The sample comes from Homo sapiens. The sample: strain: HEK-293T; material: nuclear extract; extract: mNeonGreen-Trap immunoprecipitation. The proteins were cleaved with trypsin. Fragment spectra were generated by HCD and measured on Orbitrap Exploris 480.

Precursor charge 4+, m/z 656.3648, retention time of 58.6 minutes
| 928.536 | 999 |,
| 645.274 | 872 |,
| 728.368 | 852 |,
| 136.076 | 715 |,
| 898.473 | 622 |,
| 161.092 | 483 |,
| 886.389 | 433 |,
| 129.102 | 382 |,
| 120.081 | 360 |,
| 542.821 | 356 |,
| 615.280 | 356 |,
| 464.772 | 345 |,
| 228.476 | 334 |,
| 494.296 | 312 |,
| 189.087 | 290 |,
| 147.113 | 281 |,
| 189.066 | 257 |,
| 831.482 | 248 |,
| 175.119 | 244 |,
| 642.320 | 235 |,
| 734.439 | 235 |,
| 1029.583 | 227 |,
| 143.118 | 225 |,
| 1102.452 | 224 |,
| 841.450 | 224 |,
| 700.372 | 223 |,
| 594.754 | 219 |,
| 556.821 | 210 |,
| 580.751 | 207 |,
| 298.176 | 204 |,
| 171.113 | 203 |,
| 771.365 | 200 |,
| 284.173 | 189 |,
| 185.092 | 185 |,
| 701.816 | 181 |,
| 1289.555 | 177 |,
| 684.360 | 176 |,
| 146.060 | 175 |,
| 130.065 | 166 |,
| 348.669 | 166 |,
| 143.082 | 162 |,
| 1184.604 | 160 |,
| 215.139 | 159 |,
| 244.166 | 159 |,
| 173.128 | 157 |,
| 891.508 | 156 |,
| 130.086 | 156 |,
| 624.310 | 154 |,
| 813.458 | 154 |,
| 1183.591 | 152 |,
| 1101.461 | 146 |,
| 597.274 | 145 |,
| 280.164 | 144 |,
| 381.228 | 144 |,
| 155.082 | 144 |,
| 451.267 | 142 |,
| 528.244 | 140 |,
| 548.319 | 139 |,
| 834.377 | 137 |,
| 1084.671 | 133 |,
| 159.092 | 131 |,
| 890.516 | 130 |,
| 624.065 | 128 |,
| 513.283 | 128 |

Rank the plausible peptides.
1. RAQGDSLLGLGDPSLLTPPPGAKPHK	99%

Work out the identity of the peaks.
* 928.536 = y9
* 728.368 = b7
* 898.473 = b9
* 129.102 = y1-H2O
* 615.280 = b6
* 464.772 = y9^2+
* 147.113 = y1
* 831.482 = y8
* 734.439 = y7
* 1029.583 = y10
* 841.450 = b8
* 700.372 = a7
* 298.176 = internal-PSL
* 284.173 = y2
* 684.360 = b14^2+
* 1184.604 = b12 iso1
* 891.508 = y18^2+
* 130.086 = y1-NH3
* 813.458 = a8
* 1183.591 = b12
* 597.274 = b6-H2O
* 280.164 = internal-PSL-H2O
* 381.228 = y3
* 451.267 = internal-PPGAK
* 528.244 = b5
* 548.319 = internal-PPPGAK